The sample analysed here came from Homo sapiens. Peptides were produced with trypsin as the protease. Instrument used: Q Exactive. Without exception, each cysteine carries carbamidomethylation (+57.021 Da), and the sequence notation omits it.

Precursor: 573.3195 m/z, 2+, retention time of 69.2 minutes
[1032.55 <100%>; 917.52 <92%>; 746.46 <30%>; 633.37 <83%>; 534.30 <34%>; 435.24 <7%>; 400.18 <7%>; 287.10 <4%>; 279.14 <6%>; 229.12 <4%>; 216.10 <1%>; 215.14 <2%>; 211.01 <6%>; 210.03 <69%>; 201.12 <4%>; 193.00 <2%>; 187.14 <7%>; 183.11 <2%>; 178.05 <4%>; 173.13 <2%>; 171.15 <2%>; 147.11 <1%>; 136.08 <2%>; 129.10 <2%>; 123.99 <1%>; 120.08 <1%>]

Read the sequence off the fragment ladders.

Converting the precursor at m/z 573.3195 (2+) to neutral mass gives 1144.624 Da.

y series from the C-terminal end, starting value H2O + H+ (19.018):
y2 279.14: +260.12 = a gap (could be L/I + M(+15.99), or P + Y, in either order)
y3 435.24: +156.10 = R
y4 534.30: +99.06 = V
y5 633.37: +99.07 = V
y6 746.46: +113.09 = L/I
y8 917.52: +171.06 = a gap (could be G + N, in either order)
y9 1032.55: +115.03 = D
Last y -> MH+ (whole peptide): 113.08 = L/I

With a proton (1.007) as the starting point, the b ladder from the N-terminus reads:
b2 229.12: +228.11 = a gap (could be D + L/I, or E + V, or M + P, in either order)
b4 400.18: +171.06 = a gap (could be G + N, in either order)

The steps fix LD<171.06>LVVR<260.12>, where a mass stands for residues that they leave open. Each L may be isoleucine.

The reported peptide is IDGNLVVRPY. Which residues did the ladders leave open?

171.06: GN, 171.064 by calculation
260.12: PY, 260.116 by calculation
Its calculated mass is 1144.624 Da, and the precursor gives 1144.624.

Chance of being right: 0.99
Fragment matches:
* 136.08 = imm(Y)
* 201.12 = a2
* 229.12 = b2
* 279.14 = y2
* 287.10 = internal-DGN
* 400.18 = b4
* 435.24 = y3
* 534.30 = y4
* 633.37 = y5
* 746.46 = y6
* 917.52 = y8
* 1032.55 = y9